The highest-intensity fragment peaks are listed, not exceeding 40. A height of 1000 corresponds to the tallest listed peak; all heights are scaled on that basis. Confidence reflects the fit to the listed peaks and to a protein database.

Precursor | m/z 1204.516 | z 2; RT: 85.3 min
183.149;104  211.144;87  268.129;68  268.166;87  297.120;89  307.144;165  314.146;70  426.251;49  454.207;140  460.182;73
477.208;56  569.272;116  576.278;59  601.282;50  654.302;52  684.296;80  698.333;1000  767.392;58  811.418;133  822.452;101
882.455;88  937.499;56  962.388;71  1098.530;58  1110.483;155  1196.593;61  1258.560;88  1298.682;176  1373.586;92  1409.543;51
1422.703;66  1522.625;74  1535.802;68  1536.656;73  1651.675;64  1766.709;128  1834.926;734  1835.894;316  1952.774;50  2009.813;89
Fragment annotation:
- y2, 307.144
- y3, 454.207
- y4, 601.282
- y5, 698.333
- y6, 811.418
- y7, 882.455
- y9, 1098.530
- y10, 1258.560
- y11, 1373.586
- y12, 1536.656
- y13, 1651.675
- y14, 1766.709
- y15, 1952.774
- y16, 2009.813
- y18^2, 1110.483
- b3-H2O, 268.129
- int. PL-CO, 183.149
- int. PL, 211.144
- int. PLG, 268.166
- int. PLGWD, 569.272
- int. PLGWDD, 684.296
Sequence: STPLGWDDYDC(cam)SEALPFFC(cam)K
Match probability: 0.99
Elemental formula: C108H150N24O35S2
Cleavages seen: 15 of 19

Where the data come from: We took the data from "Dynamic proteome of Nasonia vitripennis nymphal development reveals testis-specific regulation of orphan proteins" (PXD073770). Sample from Nasonia vitripennis. Proteolysis: trypsin. Tandem mass spectra were obtained on Q Exactive HF.